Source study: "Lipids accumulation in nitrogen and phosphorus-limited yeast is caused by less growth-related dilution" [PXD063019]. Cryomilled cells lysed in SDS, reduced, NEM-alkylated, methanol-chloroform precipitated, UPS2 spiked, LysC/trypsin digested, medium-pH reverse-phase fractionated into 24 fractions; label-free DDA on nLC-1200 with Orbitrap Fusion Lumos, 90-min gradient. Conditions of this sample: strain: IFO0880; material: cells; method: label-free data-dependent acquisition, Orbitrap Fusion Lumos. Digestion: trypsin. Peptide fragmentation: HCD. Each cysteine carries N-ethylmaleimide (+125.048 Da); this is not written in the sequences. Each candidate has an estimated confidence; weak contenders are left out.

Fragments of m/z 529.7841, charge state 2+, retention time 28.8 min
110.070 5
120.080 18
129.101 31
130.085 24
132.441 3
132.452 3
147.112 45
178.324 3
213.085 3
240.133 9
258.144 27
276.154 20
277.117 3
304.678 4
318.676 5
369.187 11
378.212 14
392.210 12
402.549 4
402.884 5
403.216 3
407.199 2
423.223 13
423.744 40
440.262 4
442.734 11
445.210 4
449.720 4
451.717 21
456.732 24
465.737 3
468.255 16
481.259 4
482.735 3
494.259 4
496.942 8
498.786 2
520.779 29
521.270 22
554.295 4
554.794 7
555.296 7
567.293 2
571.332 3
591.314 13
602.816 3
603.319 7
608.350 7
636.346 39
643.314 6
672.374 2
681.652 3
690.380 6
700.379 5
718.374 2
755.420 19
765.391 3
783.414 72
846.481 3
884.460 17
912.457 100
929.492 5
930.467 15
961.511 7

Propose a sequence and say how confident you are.
PDRVPAFEK (prob. 0.99)

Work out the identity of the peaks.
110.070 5 n/a
120.080 18 immonium F
129.101 31 y1-H2O
130.085 24 y1-NH3
132.441 3 n/a
132.452 3 n/a
147.112 45 y1
178.324 3 n/a
213.085 3 b2
240.133 9 n/a
258.144 27 y2-H2O
276.154 20 y2
277.117 3 internal-FE
304.678 4 n/a
318.676 5 b6^2
369.187 11 b3
378.212 14 n/a
392.210 12 b7^2
402.549 4 n/a
402.884 5 n/a
403.216 3 n/a
407.199 2 n/a
423.223 13 y3
423.744 40 y7^2
440.262 4 a4
442.734 11 n/a
445.210 4 internal-PAFE
449.720 4 n/a
451.717 21 n/a
456.732 24 b8^2
465.737 3 n/a
468.255 16 b4
481.259 4 y8^2
482.735 3 n/a
494.259 4 y4
496.942 8 n/a
498.786 2 n/a
520.779 29 precursor-H2O^2
521.270 22 precursor-NH3^2
554.295 4 n/a
554.794 7 n/a
555.296 7 n/a
567.293 2 n/a
571.332 3 n/a
591.314 13 y5
602.816 3 n/a
603.319 7 n/a
608.350 7 a6
636.346 39 b6
643.314 6 n/a
672.374 2 y6-H2O
681.652 3 n/a
690.380 6 y6
700.379 5 n/a
718.374 2 n/a
755.420 19 a7
765.391 3 n/a
783.414 72 b7
846.481 3 y7
884.460 17 a8
912.457 100 b8
929.492 5 n/a
930.467 15 n/a
961.511 7 y8

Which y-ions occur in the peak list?
y1, y2, y3, y4, y5, y6, y7 and y8.

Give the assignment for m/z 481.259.
Peak at m/z 481.259, assigned y8^2: the last 8 residues (DRVPAFEK), charge 2+.

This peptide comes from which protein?
Translationally-controlled tumor protein homolog (Rt10032_c07g3340, A0A511KG29, Rhodotorula toruloides), residues 103 to 111 (not unique: other genes encoding it, 1).

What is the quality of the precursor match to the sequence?
Error -1.9 ppm vs. calculated m/z 529.7851.